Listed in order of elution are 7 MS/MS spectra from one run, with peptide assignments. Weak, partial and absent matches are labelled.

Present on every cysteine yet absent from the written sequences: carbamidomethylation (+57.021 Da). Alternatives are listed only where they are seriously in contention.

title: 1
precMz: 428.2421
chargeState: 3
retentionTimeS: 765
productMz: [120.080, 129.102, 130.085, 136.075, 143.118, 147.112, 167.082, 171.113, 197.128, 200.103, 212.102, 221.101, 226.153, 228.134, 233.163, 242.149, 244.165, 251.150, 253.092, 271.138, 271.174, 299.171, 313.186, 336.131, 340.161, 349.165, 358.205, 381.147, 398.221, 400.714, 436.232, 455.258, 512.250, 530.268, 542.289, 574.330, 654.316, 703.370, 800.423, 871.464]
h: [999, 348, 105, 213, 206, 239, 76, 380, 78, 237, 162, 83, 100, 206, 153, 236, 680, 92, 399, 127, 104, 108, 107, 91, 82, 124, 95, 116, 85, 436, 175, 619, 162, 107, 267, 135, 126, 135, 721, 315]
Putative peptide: LGAAVAPEGNQKK 99%
Mods: none
Chemical formula: C55H95N17O18
Monoisotopic mass: 1281.7041 Da
Intensity explained: 43%
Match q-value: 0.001
Protein match: Distal membrane-arm assembly complex protein 2 (DMAC2, Q9NW81)
Location: 25-37
Taxon: Homo sapiens
Residues the ladder does not order: L1-G2, G9-K12
Matched peaks: y1-H2O = 129.102; y1-NH3 = 130.085; a2 = 143.118; y1 = 147.112; b2 = 171.113; int(GAA) = 200.103; b3 = 242.149; int(GAAV) = 299.171; b4 = 313.186; y7 2+ = 400.714; y8 2+ = 436.232; y5 = 574.330; int(PEGNQK) = 654.316; y6 = 703.370; y7 = 800.423; y8 = 871.464

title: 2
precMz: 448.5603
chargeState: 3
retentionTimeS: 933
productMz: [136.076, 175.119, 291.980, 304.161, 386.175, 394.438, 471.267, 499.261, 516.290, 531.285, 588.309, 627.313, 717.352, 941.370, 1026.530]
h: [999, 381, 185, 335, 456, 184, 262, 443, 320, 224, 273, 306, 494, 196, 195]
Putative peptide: DRNLQEGNLER 99%
Mods: none
Chemical formula: C53H90N20O21
Monoisotopic mass: 1342.6589 Da
Intensity explained: 60%
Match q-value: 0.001
Protein match: Transmembrane emp24 domain-containing protein 1 (TMED1, Q13445)
Location: 182-192
Taxon: Homo sapiens
Residues the ladder does not order: D1-N3, N8-L9
Matched peaks: y1 = 175.119; y2 = 304.161; b3 = 386.175; a4 = 471.267; b4 = 499.261; y4 = 531.285; y5 = 588.309; b5 = 627.313; y6 = 717.352

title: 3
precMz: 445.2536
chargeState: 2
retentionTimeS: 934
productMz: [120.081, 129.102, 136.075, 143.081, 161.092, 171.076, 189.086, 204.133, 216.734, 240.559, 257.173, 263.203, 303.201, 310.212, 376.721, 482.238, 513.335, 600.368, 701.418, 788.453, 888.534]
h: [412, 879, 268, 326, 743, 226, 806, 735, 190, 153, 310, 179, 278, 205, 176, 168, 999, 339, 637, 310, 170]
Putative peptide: unassigned

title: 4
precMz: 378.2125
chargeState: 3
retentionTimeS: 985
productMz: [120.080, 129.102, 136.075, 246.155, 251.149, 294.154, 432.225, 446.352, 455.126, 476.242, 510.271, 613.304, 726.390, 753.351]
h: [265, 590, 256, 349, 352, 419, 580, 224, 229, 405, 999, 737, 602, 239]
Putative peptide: LGVHLHTEAR 99%
Mods: none
Chemical formula: C49H81N17O14
Monoisotopic mass: 1131.6149 Da
Intensity explained: 71%
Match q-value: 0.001
Protein match: Tumor necrosis factor ligand superfamily member 9 (TNFSF9, P41273)
Location: 212-221
Taxon: Homo sapiens
Residues the ladder does not order: G2-V3, T7-E8, A9-R10
Matched peaks: y2 = 246.155; int(HL) = 251.149; int(GVH) = 294.154; y7 2+ = 432.225; y4 = 476.242; y9 2+ = 510.271; y5 = 613.304; y6 = 726.390

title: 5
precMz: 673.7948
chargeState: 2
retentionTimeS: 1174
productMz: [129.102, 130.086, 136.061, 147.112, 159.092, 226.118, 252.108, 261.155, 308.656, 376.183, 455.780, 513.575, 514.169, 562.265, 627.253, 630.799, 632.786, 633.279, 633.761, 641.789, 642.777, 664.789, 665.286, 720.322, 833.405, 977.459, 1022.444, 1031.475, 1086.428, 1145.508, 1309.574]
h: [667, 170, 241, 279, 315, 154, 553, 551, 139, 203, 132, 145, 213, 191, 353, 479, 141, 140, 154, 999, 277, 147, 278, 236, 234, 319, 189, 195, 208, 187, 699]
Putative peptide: HNM(+15.99)DIGTWDNK 99%
Mods: oxidation on M3
Chemical formula: C56H83N17O20S
Monoisotopic mass: 1345.5721 Da
Intensity explained: 60%
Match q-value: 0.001
Residues the ladder does not order: H1-N2, M3-D4, G6-T7
Matched peaks: y1-H2O = 129.102; y1-NH3 = 130.086; y1 = 147.112; imm(W) = 159.092; b2 = 252.108; y2 = 261.155; y3 = 376.183; b4 = 514.169; y4 = 562.265; b5 = 627.253; precursor-CH4SO 2+ = 641.789; precursor-H2O 2+ = 664.789; y6 = 720.322; y7 = 833.405; y9-CH4SO = 1031.475; b9 = 1086.428

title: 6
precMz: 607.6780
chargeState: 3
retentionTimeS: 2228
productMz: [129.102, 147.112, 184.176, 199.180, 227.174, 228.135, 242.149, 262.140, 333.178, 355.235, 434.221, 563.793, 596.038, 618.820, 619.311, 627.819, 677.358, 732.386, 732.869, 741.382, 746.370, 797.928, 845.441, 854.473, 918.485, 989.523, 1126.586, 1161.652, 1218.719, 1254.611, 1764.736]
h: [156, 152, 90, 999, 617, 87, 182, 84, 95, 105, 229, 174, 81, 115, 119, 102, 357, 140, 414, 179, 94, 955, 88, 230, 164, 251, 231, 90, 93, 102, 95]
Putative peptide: LIIQAGIKEVIFM(+15.99)SDK 90%
Mods: oxidation on M13
Chemical formula: C83H141N19O24S
Monoisotopic mass: 1820.0118 Da
Intensity explained: 68%
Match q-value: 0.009
Protein match: Deoxycytidylate deaminase (DCTD, P32321)
Location: 116-131
Taxon: Homo sapiens
Residues the ladder does not order: A5-S14
Matched peaks: y1-H2O = 129.102; y1 = 147.112; a2 = 199.180; b2 = 227.174; int(IQ) = 242.149; y2 = 262.140; int(IIQ) = 355.235; y12 2+ = 677.358; y13-H2O 2+ = 732.386; y13-NH3 2+ = 732.869; y13 2+ = 741.382; y14 2+ = 797.928; y15 2+ = 854.473; y10-CH4SO = 1161.652

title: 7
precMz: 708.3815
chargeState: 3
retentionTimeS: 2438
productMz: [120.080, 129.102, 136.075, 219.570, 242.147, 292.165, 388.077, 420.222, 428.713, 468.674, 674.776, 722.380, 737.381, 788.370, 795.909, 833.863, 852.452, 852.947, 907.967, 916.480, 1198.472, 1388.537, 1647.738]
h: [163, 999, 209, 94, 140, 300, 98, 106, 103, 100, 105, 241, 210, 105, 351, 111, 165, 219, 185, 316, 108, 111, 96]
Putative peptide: YKQIFLGGVDKHTQFWR 90%
Mods: none
Chemical formula: C101H147N27O24
Monoisotopic mass: 2122.1112 Da
Intensity explained: 58%
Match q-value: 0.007
Protein match: ADP/ATP translocase 3 (SLC25A6, P12236)
Location: 95-111
Taxon: Homo sapiens
Residues the ladder does not order: Y1-K2, L6-H12, T13-R17
Matched peaks: imm(F) = 120.080; imm(Y) = 136.075; int(QI) = 242.147; b2 = 292.165; b3 = 420.222; y6-H2O 2+ = 428.713; y12 2+ = 722.380; y5 = 737.381; y13 2+ = 795.909; y14 2+ = 852.452; y14 2+ M+1 = 852.947; y15-NH3 2+ = 907.967; y15 2+ = 916.480

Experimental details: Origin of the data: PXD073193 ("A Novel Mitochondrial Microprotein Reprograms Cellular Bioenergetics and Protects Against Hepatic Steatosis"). The specimen is from Homo sapiens. Sample details: extract: immunoprecipitate, in-gel tryptic digest. The peptides come from proteins digested with trypsin. Data were collected with HCD fragmentation on Orbitrap Exploris 480.